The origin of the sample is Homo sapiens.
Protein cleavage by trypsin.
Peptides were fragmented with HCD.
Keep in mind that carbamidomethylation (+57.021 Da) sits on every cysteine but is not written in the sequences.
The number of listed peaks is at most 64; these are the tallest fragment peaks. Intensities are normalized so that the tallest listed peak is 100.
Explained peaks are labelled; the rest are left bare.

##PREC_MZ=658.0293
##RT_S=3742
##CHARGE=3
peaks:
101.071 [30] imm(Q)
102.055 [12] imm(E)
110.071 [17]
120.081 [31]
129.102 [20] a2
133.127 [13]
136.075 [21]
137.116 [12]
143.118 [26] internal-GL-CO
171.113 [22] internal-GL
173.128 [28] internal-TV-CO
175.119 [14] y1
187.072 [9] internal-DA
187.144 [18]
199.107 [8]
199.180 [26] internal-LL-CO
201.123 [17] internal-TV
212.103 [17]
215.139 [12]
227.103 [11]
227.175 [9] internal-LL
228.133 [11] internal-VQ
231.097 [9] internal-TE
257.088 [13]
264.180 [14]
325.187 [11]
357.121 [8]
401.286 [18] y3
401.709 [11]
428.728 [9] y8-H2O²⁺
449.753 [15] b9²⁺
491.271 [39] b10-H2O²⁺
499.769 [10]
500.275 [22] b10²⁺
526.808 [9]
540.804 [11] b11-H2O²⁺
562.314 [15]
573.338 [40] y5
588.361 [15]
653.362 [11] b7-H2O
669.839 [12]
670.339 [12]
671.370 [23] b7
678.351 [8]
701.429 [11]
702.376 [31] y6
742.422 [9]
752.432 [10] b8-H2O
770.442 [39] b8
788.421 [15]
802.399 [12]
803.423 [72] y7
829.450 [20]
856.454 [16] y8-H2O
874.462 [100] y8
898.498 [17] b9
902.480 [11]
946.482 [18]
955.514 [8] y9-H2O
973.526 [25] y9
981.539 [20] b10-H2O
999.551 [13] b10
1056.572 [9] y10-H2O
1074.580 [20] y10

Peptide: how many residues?
19 amino acid residues.

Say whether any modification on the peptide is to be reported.
None to report.

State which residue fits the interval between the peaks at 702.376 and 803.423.
Peak-to-peak difference 101.047; matches threonine (T), residue mass 101.048.

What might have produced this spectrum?
VGLKDASVQTVATEGDLLR
Reliability: 99%
Not ruled out: none